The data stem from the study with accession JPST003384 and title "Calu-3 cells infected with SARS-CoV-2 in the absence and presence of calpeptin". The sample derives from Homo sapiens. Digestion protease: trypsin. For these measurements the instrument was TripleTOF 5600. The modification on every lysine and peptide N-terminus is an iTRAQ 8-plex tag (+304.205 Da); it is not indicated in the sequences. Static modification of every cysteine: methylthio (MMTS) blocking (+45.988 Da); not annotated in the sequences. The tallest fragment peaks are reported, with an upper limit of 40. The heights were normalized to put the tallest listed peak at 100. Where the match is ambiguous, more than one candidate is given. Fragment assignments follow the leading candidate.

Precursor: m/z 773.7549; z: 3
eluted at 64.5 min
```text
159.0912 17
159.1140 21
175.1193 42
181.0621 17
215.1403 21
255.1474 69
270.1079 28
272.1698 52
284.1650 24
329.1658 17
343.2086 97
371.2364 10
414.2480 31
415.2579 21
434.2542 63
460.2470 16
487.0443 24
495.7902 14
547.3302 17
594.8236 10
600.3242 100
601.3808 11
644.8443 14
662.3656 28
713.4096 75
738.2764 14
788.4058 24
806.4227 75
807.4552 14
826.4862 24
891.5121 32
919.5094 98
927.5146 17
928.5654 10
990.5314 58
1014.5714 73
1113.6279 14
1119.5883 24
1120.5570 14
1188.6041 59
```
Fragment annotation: 159.0912 imm W | 175.1193 y(1) | 215.1403 internal-TL | 255.1474 y(2)-NH3 | 272.1698 y(2) | 343.2086 y(3) | 414.2480 y(4) | 415.2579 internal-STLI | 434.2542 b(1) | 547.3302 b(2) | 600.3242 y(5) | 662.3656 b(3) | 713.4096 y(6) | 788.4058 b(5)-H2O | 806.4227 b(5) | 826.4862 y(7) | 891.5121 a(6) | 919.5094 b(6) | 990.5314 b(7) | 1014.5714 y(9) | 1113.6279 y(10) | 1119.5883 b(8) | 1188.6041 b(9)-H2O
Possible peptides:
#1 ELDSGLAESVSTLIWAAPR	99%
PTMs: only the fixed ones; Theoretical neutral mass: 2318.2425 Da; Precursor error: +0.2 ppm; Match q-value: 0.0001; From protein: IST1 homolog (IST1, P53990); Protein positions: 91-109; Observed mass: 2318.243 Da